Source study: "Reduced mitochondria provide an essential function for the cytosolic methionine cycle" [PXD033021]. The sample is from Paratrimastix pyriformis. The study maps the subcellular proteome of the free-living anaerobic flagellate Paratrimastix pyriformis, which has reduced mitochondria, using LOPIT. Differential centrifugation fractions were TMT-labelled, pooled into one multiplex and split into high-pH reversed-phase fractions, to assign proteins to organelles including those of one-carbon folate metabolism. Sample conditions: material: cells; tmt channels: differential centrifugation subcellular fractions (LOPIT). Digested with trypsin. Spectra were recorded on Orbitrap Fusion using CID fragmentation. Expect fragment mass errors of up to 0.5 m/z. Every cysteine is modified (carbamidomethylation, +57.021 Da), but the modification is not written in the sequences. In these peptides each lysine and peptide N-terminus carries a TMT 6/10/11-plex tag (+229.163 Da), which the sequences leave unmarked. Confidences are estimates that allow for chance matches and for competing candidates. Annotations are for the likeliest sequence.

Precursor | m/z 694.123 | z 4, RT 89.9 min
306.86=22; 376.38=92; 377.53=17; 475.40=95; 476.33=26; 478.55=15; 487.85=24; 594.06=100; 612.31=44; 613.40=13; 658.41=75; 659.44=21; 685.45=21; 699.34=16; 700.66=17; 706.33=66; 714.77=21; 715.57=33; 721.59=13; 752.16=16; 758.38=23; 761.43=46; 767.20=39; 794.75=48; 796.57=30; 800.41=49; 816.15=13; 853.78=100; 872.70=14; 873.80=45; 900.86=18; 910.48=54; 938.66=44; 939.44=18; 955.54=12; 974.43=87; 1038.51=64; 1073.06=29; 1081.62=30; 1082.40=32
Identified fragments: 376.38 y1, 475.40 y2, 612.31 y3, 306.86 y3(2+), 699.34 y4, 955.54 y7, 478.55 y7(2+), 794.75 y12(2+), 816.15 y19(3+), 658.41 b4, 487.85 b6(2+), 594.06 b8(2+), 714.77 b10(2+), 796.57 b11(2+), 853.78 b12(2+), 938.66 b14(2+), 1038.51 b16(2+), 1081.62 b17(2+), 767.20 b18(3+), 800.41 b19(3+) or b5-18, 900.86 y14(2+) or b13-18(2+), 974.43 b6 or b15(2+), 377.53 y1 13C, 476.33 y2 13C, 613.40 y3 13C, 659.44 b4 13C
Best match: VISECRPDEIYNLGAQSHVK
Match confidence: almost certain, 99%
PTMs: only the fixed ones
Elemental formula: C115[13C]8H199N31[15N]2O37S
Matched intensity: 72%
Bond coverage: 13 of 19
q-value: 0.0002
Taxon: Paratrimastix pyriformis
Stretches of unproven order: I2-E4, C5-R6, P7-D8, E9-I10, A15-Q16